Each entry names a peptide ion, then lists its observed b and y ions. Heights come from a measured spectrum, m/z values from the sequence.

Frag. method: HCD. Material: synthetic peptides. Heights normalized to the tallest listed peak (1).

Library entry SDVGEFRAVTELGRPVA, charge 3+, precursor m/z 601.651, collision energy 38
203.066 (0.34) (b2+), 286.176 (0.13) (y3+), 302.135 (0.03) (b3+), 359.156 (0.02) (b4+), 442.277 (0.02) (y4+),
499.299 (0.26) (y5+), 584.844 (0.04) (y11++), 612.383 (0.24) (y6+), 658.378 (0.45) (y12++), 722.899 (0.10) (y13++),
741.425 (0.11) (y7+), 751.410 (1.00) (y14++), 791.368 (0.03) (b7+), 800.944 (0.36) (y15++), 842.473 (0.20) (y8+),
858.457 (0.05) (y16++), 862.405 (0.05) (b8+), 941.541 (0.05) (y9+), 961.474 (0.02) (b9+), 1012.579 (0.08) (y10+),
1191.564 (0.02) (b11+)

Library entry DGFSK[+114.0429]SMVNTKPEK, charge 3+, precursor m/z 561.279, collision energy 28
147.113 (0.10) (y1+), 173.056 (0.10) (b2+), 276.155 (0.02) (y2+), 320.124 (0.12) (b3+), 358.701 (0.09) (y6++),
373.208 (0.30) (y3+), 408.235 (0.10) (y7++), 473.755 (0.03) (y8++), 501.303 (0.09) (y4+), 517.271 (0.29) (y9++),
602.351 (0.14) (y5+), 638.340 (0.26) (y10++), 681.856 (1.00) (y11++), 716.394 (0.46) (y6+), 736.326 (0.08) (b6+),
755.390 (0.22) (y12++), 783.901 (0.05) (y13++), 815.462 (0.18) (y7+), 867.367 (0.14) (b7+), 946.503 (0.05) (y8+),
966.435 (0.08) (b8+), 1033.535 (0.10) (y9+)

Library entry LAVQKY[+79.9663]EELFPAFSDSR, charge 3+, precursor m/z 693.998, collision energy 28
185.128 (0.06) (b2+), 262.151 (0.17) (y2+), 284.197 (0.02) (b3+), 390.188 (0.49) (y7++), 412.255 (0.02) (b4+),
456.715 (0.02) (b7++), 463.722 (0.09) (y8++), 464.210 (0.09) (y4+), 521.236 (0.13) (b8++), 540.350 (0.01) (b5+),
577.778 (0.08) (b9++), 611.278 (0.18) (y5+), 651.312 (0.01) (b10++), 682.315 (0.18) (y6+), 779.368 (1.00) (y7+),
783.380 (0.02) (b6+), 912.423 (0.02) (b7+), 926.437 (0.09) (y8+), 948.432 (0.01) (y15++), 1039.521 (0.01) (y9+),
1041.465 (0.21) (b8+), 1154.549 (0.21) (b9+), 1301.618 (0.11) (b10+)

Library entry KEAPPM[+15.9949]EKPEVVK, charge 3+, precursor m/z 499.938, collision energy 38
147.113 (0.84) (y1+), 246.181 (0.40) (y2+), 258.145 (0.12) (b2+), 262.147 (0.06) (b5++), 286.176 (0.04) (y5++),
329.182 (0.34) (b3+), 345.250 (0.16) (y3+), 350.224 (0.02) (y6++), 426.235 (0.30) (b4+), 474.292 (0.06) (y4+),
488.263 (0.04) (y8++), 512.760 (0.06) (b9++), 536.789 (0.42) (y9++), 571.345 (0.78) (y5+), 577.282 (0.10) (b10++),
585.315 (1.00) (y10++), 620.834 (0.08) (y11++), 626.816 (0.04) (b11++), 670.323 (0.06) (b6+), 676.350 (0.02) (b12++),
699.440 (0.10) (y6+), 799.365 (0.08) (b7+), 828.483 (0.12) (y7+), 927.460 (0.06) (b8+), 975.518 (0.04) (y8+),
1024.513 (0.02) (b9+), 1072.571 (0.20) (y9+), 1169.623 (0.02) (y10+)